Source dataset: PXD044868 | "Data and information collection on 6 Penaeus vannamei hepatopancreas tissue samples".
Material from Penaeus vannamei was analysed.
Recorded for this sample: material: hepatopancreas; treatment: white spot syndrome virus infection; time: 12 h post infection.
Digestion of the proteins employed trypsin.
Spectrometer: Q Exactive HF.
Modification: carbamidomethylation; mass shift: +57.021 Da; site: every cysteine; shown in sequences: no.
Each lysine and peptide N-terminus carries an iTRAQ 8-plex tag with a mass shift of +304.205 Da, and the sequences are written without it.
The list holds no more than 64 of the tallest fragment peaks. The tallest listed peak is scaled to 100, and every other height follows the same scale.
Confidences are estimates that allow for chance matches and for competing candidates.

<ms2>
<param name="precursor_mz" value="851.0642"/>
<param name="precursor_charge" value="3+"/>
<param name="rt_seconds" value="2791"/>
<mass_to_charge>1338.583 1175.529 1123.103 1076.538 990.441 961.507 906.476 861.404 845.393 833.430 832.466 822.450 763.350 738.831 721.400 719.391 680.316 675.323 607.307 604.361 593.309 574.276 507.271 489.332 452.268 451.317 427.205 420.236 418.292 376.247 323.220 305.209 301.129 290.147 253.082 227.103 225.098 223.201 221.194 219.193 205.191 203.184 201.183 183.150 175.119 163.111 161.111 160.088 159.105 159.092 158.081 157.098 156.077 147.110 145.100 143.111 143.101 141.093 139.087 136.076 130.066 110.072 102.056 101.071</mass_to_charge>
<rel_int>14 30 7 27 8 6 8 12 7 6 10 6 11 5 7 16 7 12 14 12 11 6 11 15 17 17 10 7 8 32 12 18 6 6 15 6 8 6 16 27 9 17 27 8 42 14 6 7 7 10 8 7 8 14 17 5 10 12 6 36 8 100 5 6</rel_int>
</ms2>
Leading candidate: AIN[+0.9840]DLEDHYGQEWTFHDR
Reliability: secure, 99%
Runners-up: n/a
PTMs: deamidation on N3
Chemical formula: C106[13C]7H159N30[15N]O37
Precursor error: -0.4 ppm
Bonds covered: 16 of 17
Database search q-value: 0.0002
Neutral mass: 2550.171 Da
Residues the ladder does not order: G10-Q11
Annotated peaks: H immonium 110.072, y1 175.119, Y immonium 136.076, b1 376.247, y9 1175.529, b7 1076.538, b4 719.391, b2 489.332, b8^2+ 607.307, y10 1338.583, y6 861.404, b3 604.361, y5 675.323, W immonium 159.092, b5 832.466, y3 427.205, y7 990.441, b9-NH3^2+ 680.316, p-NH3^3+ 845.393, b6 961.507, y4 574.276, Q immonium 101.071, y2 290.147, int(HY) 301.129, E immonium 102.056